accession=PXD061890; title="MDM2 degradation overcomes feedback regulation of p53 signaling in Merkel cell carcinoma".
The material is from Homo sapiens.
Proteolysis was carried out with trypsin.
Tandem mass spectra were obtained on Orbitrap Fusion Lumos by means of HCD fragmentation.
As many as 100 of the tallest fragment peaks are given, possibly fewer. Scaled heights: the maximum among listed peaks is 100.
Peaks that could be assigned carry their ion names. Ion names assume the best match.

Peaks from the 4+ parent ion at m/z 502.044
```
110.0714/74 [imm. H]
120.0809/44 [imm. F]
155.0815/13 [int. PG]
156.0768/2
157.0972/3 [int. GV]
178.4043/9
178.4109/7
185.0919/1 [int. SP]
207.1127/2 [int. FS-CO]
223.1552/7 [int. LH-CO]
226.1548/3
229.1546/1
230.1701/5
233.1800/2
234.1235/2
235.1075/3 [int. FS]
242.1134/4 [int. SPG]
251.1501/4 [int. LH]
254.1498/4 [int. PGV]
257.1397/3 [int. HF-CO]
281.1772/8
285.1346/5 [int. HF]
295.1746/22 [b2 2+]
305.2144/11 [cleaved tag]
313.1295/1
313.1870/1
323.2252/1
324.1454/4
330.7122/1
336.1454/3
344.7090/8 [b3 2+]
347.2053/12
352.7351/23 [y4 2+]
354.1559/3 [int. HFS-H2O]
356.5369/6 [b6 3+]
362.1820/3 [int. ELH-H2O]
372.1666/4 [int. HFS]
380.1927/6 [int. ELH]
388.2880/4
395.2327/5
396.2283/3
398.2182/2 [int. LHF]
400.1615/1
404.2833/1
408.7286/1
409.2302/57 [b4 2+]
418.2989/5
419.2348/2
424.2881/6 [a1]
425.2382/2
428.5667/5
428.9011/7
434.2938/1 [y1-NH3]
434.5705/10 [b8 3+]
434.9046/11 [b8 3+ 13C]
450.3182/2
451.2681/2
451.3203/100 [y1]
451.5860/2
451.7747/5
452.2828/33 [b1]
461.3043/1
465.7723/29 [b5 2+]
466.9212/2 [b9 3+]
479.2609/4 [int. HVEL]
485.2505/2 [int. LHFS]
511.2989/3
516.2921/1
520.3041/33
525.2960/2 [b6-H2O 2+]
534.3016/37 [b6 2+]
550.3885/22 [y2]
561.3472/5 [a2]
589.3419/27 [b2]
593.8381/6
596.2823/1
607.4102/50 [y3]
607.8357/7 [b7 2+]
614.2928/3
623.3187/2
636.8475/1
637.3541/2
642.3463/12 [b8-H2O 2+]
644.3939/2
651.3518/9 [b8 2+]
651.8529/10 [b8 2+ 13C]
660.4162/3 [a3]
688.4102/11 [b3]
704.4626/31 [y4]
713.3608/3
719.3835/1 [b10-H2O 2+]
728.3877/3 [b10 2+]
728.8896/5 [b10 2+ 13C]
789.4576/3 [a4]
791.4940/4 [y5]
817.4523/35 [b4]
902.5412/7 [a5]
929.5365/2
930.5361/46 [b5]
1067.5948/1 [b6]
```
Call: [+304.2071]-FHVELHFSPGVK[+304.2071] (prob. 0.99)
Share of listed intensity explained: 83%
Cleavages seen: 11 of 11
Taxon: Homo sapiens
Residues whose order the peaks leave open: none